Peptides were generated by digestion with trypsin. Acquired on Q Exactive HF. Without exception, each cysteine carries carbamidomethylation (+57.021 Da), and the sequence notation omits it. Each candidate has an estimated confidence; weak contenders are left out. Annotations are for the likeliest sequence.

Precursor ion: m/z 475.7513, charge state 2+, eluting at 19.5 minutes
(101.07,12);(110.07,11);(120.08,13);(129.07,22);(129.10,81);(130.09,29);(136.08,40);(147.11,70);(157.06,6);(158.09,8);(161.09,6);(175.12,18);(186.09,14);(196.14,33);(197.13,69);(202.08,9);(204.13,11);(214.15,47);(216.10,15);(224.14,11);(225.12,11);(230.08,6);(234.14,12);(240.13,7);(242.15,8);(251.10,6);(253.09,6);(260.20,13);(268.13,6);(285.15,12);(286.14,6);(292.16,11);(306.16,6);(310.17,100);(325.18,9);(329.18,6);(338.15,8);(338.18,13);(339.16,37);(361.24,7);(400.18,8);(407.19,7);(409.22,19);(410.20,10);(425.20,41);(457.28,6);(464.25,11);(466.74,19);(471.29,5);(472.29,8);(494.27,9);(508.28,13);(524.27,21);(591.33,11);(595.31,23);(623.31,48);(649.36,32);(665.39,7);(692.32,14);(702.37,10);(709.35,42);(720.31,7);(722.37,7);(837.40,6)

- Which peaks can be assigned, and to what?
  a1 (101.07) | y1-H2O (129.10) | y1-NH3 (130.09) | Y immonium (136.08) | y1 (147.11) | int(NA-CO) (158.09) | int(NA) (186.09) | a2 (214.15) | b2-H2O (224.14) | b2-NH3 (225.12) | b2 (242.15) | int(NAV) (285.15) | int(AVD) (286.14) | y2-H2O (292.16) | y2 (310.17) | b3-H2O (338.18) | b3-NH3 (339.16) | int(NAVD) (400.18) | y3-H2O (407.19) | b4-H2O (409.22) | b4-NH3 (410.20) | y3 (425.20) | precursor-H2O²⁺ (466.74) | b5-H2O (508.28) | y4 (524.27) | y5 (595.31) | b6-H2O (623.31) | y6-NH3 (692.32) | y6 (709.35)

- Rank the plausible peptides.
  QINAVDYK
Match confidence: 0.99
Other candidates: none found

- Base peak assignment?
  The peak at m/z 310.17 is the ion y2, which here means the last 2 residues (YK), charge 1+.

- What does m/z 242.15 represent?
  The signal at m/z 242.15 corresponds to b2, namely the first 2 residues (QI), charge 1+.